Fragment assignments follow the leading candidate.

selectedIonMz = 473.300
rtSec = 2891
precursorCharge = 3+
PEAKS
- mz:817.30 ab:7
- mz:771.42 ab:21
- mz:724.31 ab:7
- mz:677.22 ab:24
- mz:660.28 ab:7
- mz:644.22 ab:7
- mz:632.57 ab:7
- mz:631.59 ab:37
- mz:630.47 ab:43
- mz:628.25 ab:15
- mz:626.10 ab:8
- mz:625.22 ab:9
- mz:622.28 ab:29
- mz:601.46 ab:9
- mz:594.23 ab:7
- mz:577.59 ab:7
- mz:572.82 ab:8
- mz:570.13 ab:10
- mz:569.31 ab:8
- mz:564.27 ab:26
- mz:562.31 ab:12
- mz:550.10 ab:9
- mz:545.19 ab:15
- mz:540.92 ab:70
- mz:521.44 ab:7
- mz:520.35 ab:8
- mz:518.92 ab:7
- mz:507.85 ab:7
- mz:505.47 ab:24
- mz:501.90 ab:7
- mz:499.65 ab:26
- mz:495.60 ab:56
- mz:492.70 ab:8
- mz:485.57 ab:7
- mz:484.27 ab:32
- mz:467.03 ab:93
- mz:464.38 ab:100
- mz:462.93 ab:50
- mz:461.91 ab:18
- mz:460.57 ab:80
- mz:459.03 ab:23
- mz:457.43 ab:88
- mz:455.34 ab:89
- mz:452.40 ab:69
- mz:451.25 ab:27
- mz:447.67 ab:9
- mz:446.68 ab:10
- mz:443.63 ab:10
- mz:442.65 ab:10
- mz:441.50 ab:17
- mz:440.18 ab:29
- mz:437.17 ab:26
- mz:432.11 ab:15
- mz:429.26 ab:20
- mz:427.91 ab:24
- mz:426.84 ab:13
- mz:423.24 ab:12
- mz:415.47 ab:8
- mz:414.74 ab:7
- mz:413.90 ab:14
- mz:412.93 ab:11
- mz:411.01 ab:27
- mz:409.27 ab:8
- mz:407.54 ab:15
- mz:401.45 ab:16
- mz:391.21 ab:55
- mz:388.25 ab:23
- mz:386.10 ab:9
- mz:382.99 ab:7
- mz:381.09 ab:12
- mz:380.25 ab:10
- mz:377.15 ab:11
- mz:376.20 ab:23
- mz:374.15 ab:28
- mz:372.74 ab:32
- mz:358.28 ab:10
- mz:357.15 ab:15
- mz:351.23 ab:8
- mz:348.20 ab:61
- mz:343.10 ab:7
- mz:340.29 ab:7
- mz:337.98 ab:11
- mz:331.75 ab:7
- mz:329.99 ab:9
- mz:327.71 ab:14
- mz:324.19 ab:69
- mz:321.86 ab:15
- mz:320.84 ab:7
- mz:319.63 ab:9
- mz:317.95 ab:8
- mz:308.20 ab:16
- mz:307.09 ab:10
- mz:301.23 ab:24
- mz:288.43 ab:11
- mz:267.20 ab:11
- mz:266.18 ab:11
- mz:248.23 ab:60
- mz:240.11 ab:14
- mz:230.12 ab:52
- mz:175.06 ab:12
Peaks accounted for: 175.06 is y1 +R | 451.25 is y3 +LY | 564.27 is y4 +L | 321.86 is b3++ +(+229.16)-RQQ | 427.91 is b5++ +VL | 484.27 is b6++ +L | 540.92 is b7++ +L
Peptide: (+229.16)-RQQVLLLYR (confident, 99%)
PTMs: a TMT 6/10/11-plex tag on the N-terminus | Elemental formula: C62[13C]4H113N18[15N]O15 | Intensity explained: 9% | Bond coverage: 5 of 8 | Species: Homo sapiens | Precursor neutral mass: 1416.878 Da | Order taken from the database: R1-Q3, V4-L5

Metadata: Taxon: Homo sapiens. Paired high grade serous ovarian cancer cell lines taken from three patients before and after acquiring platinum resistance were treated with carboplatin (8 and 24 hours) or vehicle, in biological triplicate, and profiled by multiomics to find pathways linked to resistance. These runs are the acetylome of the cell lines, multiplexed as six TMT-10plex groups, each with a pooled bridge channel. Sample conditions: material: cells; health: high grade serous ovarian cancer; extract: acetyl-lysine peptide enrichment (acetylome); multiplexed conditions: cell line pairs (platinum-sensitive and resistant), carboplatin 8 h, 24 h or vehicle, plus bridge channel. The protease here was trypsin. The spectra come from Orbitrap Fusion, and fragmentation was by CID. MS2 resolution: low (0.5 m/z tolerance).